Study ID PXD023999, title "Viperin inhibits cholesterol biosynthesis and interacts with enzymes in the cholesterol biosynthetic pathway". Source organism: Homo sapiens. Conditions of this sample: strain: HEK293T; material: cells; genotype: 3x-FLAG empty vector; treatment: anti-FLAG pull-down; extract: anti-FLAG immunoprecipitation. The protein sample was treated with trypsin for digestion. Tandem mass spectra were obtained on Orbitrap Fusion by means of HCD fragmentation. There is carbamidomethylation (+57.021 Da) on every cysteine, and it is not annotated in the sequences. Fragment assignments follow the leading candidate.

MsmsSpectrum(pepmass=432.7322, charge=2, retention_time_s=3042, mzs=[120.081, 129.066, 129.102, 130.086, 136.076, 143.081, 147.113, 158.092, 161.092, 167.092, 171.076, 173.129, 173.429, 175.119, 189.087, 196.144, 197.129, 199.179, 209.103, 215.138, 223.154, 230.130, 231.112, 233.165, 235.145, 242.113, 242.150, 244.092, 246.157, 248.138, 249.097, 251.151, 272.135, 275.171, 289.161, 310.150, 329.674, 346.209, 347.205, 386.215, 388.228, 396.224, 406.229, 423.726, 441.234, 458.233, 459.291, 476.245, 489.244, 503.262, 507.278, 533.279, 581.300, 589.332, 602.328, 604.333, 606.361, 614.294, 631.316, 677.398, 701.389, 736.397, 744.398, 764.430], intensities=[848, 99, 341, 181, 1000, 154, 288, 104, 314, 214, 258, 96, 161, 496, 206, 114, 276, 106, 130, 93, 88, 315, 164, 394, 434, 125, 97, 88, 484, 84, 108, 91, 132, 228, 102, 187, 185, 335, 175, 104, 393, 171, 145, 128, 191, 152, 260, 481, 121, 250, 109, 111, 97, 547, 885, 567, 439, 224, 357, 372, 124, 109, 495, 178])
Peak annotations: y1+ +R (175.119), y2+ +A (246.157), y3+ +T (347.205), y4+ +E (476.245), y5+ +I (589.332), y6+ +F (736.397), y1-NH3+ (158.092), y4-H2O+ (458.233), a2+ (248.138), parent-H2O++ (423.726), imm(F) (120.081)
Candidates:
* QFIETAR (99%)
Chemical formula: C38H61N11O12
Error: -0.3 ppm
Backbone bonds with an ion: 6 of 6
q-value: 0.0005
Protein match: Exocyst complex component 8 (EXOC8, Q8IYI6)
Measured neutral mass: 863.450 Da
Residues the ladder does not order: none
Probable second peptide in the scan: TSAFIAGAK [z=2] - y1+ (147.113), b2+ (189.087), y3+ (275.171), y4+ (346.209), y5+ (459.291), y6+ (606.361), y7+ (677.398), y8+ (764.430)